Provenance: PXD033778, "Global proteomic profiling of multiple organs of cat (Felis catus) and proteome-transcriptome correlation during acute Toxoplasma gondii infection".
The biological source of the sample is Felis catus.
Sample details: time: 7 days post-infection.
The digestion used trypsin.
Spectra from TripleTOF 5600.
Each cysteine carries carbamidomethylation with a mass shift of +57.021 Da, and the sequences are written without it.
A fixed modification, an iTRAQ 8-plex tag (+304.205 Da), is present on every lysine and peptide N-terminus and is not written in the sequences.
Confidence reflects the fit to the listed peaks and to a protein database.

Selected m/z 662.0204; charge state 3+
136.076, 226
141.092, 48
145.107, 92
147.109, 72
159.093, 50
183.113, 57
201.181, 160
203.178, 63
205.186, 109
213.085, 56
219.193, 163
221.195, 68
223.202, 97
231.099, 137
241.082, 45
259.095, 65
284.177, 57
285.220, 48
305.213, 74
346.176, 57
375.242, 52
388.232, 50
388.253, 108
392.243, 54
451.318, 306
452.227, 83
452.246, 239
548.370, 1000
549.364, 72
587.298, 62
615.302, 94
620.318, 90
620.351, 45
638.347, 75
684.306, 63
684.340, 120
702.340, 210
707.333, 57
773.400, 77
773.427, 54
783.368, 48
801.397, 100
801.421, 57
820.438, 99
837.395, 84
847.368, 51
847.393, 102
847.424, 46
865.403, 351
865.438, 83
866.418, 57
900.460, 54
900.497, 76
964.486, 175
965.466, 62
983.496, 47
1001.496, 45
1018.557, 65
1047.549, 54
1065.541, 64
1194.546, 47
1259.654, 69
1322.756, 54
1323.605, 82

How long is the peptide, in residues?
Residue count: 11.

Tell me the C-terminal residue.
It is lysine (K).

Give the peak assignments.
451.318 is y1 +K; 548.370 is y2 +P; 452.246 is b1 +M(ox); 615.302 is b2 +Y; 702.340 is b3 +S; 865.403 is b4 +Y; 1323.605 is b8; 638.347 is b3-CH4SO; 847.393 is b4-H2O; 136.076 is imm(Y); 305.213 is tag ion

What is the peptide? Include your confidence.
M(ox)YSYVTEELPK
Chance of being right: 99%

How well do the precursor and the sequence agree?
The calculated value is m/z 662.0234, and the resulting error is -4.6 ppm.